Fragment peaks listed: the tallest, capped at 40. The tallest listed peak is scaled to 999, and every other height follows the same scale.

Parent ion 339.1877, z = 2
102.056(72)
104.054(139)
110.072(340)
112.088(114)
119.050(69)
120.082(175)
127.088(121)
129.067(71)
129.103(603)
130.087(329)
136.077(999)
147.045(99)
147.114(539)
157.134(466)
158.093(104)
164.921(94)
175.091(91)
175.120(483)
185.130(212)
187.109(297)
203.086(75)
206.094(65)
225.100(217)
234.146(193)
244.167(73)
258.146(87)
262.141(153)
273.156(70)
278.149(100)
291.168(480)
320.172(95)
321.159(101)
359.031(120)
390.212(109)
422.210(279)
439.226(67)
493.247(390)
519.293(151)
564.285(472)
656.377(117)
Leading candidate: LAAMGSK
Certainty: almost certain
Other contenders: nothing close
Modifications: none
Molecular formula: C28H52N8O9S
Theoretical neutral mass: 676.3578 Da
Precursor mass error: +4.5 ppm
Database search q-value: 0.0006
Source protein: Mitochondrial 54S ribosomal protein YmL15 (CAALFM_C112610WA, Q59M32)
Protein positions: 96-102
Protein's organism: Candida albicans
Neutral mass: 676.361 Da
Ion assignments:
102.056(72) "none"
104.054(139) "imm(M)"
110.072(340) "none"
112.088(114) "none"
119.050(69) "none"
120.082(175) "none"
127.088(121) "none"
129.067(71) "none"
129.103(603) "y(1)-H2O"
130.087(329) "y(1)-NH3"
136.077(999) "none"
147.045(99) "none"
147.114(539) "y(1)"
157.134(466) "a(2)"
158.093(104) "none"
164.921(94) "none"
175.091(91) "internal-AM-CO"
175.120(483) "none"
185.130(212) "b(2)"
187.109(297) "none"
203.086(75) "internal-AM"
206.094(65) "none"
225.100(217) "none"
234.146(193) "y(2)"
244.167(73) "none"
258.146(87) "none"
262.141(153) "none"
273.156(70) "y(3)-H2O"
278.149(100) "none"
291.168(480) "y(3)"
320.172(95) "none"
321.159(101) "none"
359.031(120) "none"
390.212(109) "none"
422.210(279) "y(4)"
439.226(67) "none"
493.247(390) "y(5)"
519.293(151) "none"
564.285(472) "y(6)"
656.377(117) "none"

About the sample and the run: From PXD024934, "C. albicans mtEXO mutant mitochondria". Sample origin: Candida albicans. Conditions of this sample: material: isolated mitochondria; extract: FASP trypsin digest. The proteins underwent trypsin digestion. Acquisition: HCD on LTQ Orbitrap Elite.